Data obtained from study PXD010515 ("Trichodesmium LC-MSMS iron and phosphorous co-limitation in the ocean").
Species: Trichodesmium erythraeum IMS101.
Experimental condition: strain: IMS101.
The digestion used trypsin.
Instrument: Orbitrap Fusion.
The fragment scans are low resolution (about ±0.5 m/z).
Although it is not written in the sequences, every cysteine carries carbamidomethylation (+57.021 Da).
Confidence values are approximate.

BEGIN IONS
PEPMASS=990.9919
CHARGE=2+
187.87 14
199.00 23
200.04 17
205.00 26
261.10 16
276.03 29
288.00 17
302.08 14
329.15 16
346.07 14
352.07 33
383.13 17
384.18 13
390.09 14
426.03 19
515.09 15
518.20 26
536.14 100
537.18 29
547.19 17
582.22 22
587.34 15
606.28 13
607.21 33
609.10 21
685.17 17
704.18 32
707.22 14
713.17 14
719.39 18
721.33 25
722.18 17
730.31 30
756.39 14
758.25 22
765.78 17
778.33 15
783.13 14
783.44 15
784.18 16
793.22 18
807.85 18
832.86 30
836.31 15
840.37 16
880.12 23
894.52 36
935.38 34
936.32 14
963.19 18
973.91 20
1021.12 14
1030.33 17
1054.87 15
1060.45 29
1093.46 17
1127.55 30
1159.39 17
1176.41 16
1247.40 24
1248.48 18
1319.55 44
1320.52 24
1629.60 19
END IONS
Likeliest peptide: GM[+15.9949]FPTIAAQIVDNAPYEK (prob. 99%)
Mods: oxidation on M2; Molecular formula: C89H137N21O28S; Monoisotopic mass: 1979.9663 Da; Bond coverage: 10 of 17; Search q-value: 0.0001; Protein: Photosystem II extrinsic protein U (psbU, Q10VH7); Location: 78-95; Species: Trichodesmium erythraeum; Neutral mass: 1979.969 Da
Annotation: 276.03: y(2)+ +EK, 536.14: y(4)+ +PY, 607.21: y(5)+ +A, 721.33: y(6)+ +N, 836.31: y(7)+ +D, 935.38: y(8)+ +V, 1176.41: y(10)+ +QI, 1247.40: y(11)+ +A, 205.00: b(2)+ +GM[+15.9949], 352.07: b(3)+ +F, 518.20: y(4)-H2O+, 704.18: y(6)-NH3+, 1127.55: b(11)-H2O+, 537.18: y(4)+ isotope, 936.32: y(8)+ isotope, 1248.48: y(11)+ isotope